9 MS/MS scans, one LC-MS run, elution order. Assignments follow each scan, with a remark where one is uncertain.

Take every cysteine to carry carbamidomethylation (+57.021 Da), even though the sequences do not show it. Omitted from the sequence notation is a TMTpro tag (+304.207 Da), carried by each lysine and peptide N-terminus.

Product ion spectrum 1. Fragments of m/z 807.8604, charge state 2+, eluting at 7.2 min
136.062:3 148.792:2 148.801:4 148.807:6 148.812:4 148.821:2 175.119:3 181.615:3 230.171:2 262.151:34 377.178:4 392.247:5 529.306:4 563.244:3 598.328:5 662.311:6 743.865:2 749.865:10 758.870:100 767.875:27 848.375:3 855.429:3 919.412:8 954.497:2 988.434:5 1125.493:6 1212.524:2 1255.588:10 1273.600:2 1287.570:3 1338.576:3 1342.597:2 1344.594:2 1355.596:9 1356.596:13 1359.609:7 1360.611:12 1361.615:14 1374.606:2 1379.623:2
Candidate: SHS(+79.97)AGEVGEDSR
Match probability: 99%
Interpreted peaks:
- y(1), 175.119
- y(2), 262.151
- y(3), 377.178
- b(1), 392.247
- b(2), 529.306
- y(5), 563.244
- b(3)-98, 598.328
- y(6), 662.311
- parent-98^2, 758.870
- y(8), 848.375
- b(6)-98, 855.429
- y(9), 919.412
- b(7)-98, 954.497
- y(10)-98, 988.434
- y(11)-98, 1125.493
- b(10)-98, 1255.588

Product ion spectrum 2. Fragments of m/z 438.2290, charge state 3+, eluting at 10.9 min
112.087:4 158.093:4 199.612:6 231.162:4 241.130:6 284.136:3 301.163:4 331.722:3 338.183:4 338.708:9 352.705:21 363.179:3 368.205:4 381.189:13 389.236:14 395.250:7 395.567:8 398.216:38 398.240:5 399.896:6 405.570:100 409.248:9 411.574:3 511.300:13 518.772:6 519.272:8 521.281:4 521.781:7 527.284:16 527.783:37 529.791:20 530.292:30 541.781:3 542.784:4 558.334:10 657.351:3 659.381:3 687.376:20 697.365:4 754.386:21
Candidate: RGGELPGS(+79.97)R
Match probability: 99%
Interpreted peaks:
- immonium R-17, 112.087
- y(1)-17, 158.093
- y(4)-98^2, 199.612
- b(1)^2, 231.162
- y(3)-98, 301.163
- b(4)^2, 352.705
- y(4)-98, 398.216
- parent-98^3, 405.570
- b(5)^2, 409.248
- y(5)-98, 511.300
- b(3)-17, 558.334
- b(4)-17, 687.376
- y(7)-98, 697.365
- y(8)-98, 754.386

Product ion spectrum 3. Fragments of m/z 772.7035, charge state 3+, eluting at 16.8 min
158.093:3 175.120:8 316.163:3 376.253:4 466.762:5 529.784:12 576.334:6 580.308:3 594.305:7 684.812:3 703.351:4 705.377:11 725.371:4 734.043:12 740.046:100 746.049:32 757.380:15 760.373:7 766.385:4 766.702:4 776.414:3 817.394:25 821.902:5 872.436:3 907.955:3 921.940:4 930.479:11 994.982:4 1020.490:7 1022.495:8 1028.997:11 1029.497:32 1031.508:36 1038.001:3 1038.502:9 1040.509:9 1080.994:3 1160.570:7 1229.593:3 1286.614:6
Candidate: AAEEARGS(+79.97)ETLGGGGGGAAGTR
Match probability: 99%
Interpreted peaks:
- y(1)-17, 158.093
- y(1), 175.120
- y(3)-17, 316.163
- b(1), 376.253
- b(6)^2, 466.762
- b(8)-98^2, 529.784
- b(3), 576.334
- b(9)-98^2, 594.305
- b(10)-18^2, 684.812
- y(9), 703.351
- b(4), 705.377
- parent-98^3, 740.046
- y(18)-98^2, 757.380
- y(10), 760.373
- parent-18^3, 766.702
- b(5), 776.414
- y(11), 817.394
- y(19)-98^2, 821.902
- b(17)-98^2, 872.436
- b(18)-98^2, 907.955
- y(21)-98^2, 921.940
- y(12), 930.479
- y(14), 1160.570
- y(15)-98, 1229.593
- y(16)-98, 1286.614

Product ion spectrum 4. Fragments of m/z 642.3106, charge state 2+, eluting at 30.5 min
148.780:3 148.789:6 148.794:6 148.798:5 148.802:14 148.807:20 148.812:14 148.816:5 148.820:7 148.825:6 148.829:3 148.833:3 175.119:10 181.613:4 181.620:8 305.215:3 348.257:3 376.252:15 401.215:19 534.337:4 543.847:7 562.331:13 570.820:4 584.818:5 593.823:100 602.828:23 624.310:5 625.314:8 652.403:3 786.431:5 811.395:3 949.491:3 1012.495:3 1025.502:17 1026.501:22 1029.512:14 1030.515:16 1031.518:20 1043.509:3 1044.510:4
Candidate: AWPGS(+79.97)PER
Match probability: 98%
Interpreted peaks:
- y(1), 175.119
- intact tag, 305.215
- a(1), 348.257
- b(1), 376.252
- y(3), 401.215
- a(2), 534.337
- b(2), 562.331
- y(6)-98, 624.310

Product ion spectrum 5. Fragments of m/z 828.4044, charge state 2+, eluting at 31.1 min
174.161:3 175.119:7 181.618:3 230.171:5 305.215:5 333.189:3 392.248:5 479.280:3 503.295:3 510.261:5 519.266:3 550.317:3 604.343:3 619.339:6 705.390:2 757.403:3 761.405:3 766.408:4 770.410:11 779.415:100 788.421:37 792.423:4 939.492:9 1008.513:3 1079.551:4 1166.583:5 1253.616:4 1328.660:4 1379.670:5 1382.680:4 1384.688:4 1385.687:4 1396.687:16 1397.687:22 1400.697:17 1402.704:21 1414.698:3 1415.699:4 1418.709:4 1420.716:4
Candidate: SSAS(+79.97)FSTTAVSAR
Match probability: 99%
Interpreted peaks:
- y(1), 175.119
- intact tag, 305.215
- y(3), 333.189
- b(1), 392.248
- b(2), 479.280
- y(5), 503.295
- b(3), 550.317
- y(6), 604.343
- b(4)-98, 619.339
- y(7), 705.390
- b(5)-98, 766.408
- parent-98^2, 779.415
- y(8), 792.423
- y(9), 939.492
- y(10)-98, 1008.513
- y(11)-98, 1079.551
- y(12)-98, 1166.583

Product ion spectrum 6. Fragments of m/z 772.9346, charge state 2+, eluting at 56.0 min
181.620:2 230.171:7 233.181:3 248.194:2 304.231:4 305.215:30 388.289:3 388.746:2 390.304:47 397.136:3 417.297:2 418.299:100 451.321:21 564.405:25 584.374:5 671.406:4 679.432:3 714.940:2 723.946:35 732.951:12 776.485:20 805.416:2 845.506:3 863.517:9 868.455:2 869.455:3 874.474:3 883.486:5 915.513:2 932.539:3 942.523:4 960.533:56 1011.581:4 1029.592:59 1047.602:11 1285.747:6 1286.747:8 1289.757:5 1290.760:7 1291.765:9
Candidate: IPS(+79.97)SPDLK
Match probability: 95%
Interpreted peaks:
- intact tag, 305.215
- y(4)^2, 388.746
- a(1), 390.304
- b(1), 418.299
- y(1), 451.321
- y(2), 564.405
- b(3)-98, 584.374
- b(4)-98, 671.406
- y(3), 679.432
- parent-98^2, 723.946
- y(4), 776.485
- y(5)-18, 845.506
- y(5), 863.517
- b(6)-98, 883.486
- y(6)-98, 932.539
- y(7)-98, 1029.592

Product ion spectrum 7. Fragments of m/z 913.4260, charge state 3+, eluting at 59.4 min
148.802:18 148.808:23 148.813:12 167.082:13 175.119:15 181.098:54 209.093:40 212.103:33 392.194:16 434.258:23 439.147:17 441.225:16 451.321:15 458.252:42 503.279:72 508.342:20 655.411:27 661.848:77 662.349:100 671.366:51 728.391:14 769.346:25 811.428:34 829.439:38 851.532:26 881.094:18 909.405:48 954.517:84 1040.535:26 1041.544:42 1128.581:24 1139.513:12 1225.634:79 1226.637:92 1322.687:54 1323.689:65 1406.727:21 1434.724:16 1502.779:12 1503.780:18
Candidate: ES(+79.97)PAGTPNPT(+79.97)PPSSPSVGGVPWR
Match probability: 98%
Interpreted peaks:
- y(1), 175.119
- int(PN), 212.103
- b(1), 434.258
- y(3)-17, 441.225
- y(3), 458.252
- b(2)-98, 503.279
- y(13)^2, 661.848
- y(13)^2+i, 662.349
- y(6), 671.366
- b(5)-98, 728.391
- b(4), 769.346
- b(6)-98, 829.439
- b(6)-18, 909.405
- y(9), 954.517
- b(8)-98, 1040.535
- y(10), 1041.544
- y(11), 1128.581
- y(12), 1225.634
- y(12)+i, 1226.637
- y(13), 1322.687
- y(13)+i, 1323.689
- y(15)-98, 1502.779
- y(15)-98+i, 1503.780

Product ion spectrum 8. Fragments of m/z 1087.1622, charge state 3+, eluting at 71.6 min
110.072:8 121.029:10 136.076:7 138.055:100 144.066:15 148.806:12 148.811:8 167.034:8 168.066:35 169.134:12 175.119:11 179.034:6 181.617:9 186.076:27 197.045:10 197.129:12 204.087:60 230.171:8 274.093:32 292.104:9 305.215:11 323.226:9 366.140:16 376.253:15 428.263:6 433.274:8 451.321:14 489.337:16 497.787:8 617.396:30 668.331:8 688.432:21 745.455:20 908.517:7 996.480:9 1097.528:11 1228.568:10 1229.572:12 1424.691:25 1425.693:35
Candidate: AIQAGYS(+79.97)QDDECIPVMTSSNMTSTIR
Match probability: 90%
Interpreted peaks:
- immonium Y, 136.076
- y(1), 175.119
- intact tag, 305.215
- b(1), 376.253
- b(2), 489.337
- b(3), 617.396
- b(4), 688.432
- b(5), 745.455
- b(6), 908.517
- y(9), 996.480
- y(10), 1097.528
- y(11), 1228.568
- y(11)+i, 1229.572
- y(13), 1424.691
- y(13)+i, 1425.693

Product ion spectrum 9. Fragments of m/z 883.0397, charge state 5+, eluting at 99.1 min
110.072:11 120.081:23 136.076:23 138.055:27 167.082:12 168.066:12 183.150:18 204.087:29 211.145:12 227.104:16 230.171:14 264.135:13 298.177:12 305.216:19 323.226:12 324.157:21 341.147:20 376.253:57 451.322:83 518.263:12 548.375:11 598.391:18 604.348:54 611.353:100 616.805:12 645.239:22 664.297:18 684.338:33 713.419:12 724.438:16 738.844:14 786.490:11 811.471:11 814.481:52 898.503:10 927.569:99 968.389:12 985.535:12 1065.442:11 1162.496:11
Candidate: APMPLLPS(+79.97)PPPPEPESSEDPISPPEPQDLSSSICK
Match probability: 70%
Alternatives: APMPLLPSPPPPEPESSEDPIS(+79.97)PPEPQDLSSSICK (prob. 15%)
Interpreted peaks, taking the likeliest candidate:
- int(PL-28), 183.150
- int(PL), 211.145
- int(PE), 227.104
- int(PIS), 298.177
- intact tag, 305.216
- int(PPE), 324.157
- int(PQD), 341.147
- b(1), 376.253
- y(1), 451.322
- int(PPPPE), 518.263
- b(3), 604.348
- y(2), 611.353
- int(PESSED), 645.239
- int(PPEPQD), 664.297
- y(3), 724.438
- a(5), 786.490
- y(4), 811.471
- b(5), 814.481
- y(5), 898.503
- b(6), 927.569
- y(6), 985.535

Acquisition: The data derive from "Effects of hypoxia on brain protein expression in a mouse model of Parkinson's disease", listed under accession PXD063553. Derived from Mus musculus. The study tests whether chronic continuous hypoxia (11% oxygen) prevents neurodegeneration in a mouse Parkinson's disease model made by intrastriatal injection of alpha-synuclein preformed fibrils, with alpha-synuclein monomer as the control. Substantia nigra proteomes and phosphoproteomes from four groups (monomer or fibril injection, each under normoxia or hypoxia) were quantified by TMTpro multiplexing. Substantia nigra lysed in urea/SDS EPPS buffer, reduced, alkylated, SP3 cleanup, Lys-C/trypsin digestion, TMTpro labelling and pooling; Fe-NTA phosphopeptide enrichment, flow-through for total proteome with basic reversed-phase fractionation; Orbitrap Fusion Lumos/Eclipse LC-MS/MS. Recorded for this sample: strain: C57BL/6J; material: substantia nigra; extract: phosphopeptide enrichment (Fe-NTA); method: TMTpro multiplex, Orbitrap LC-MS/MS; mixed conditions: alpha-synuclein monomer or preformed fibril injection, normoxia (21% oxygen) or hypoxia (11% oxygen). Cleavage enzyme: trypsin. The peptide ions were fragmented by HCD.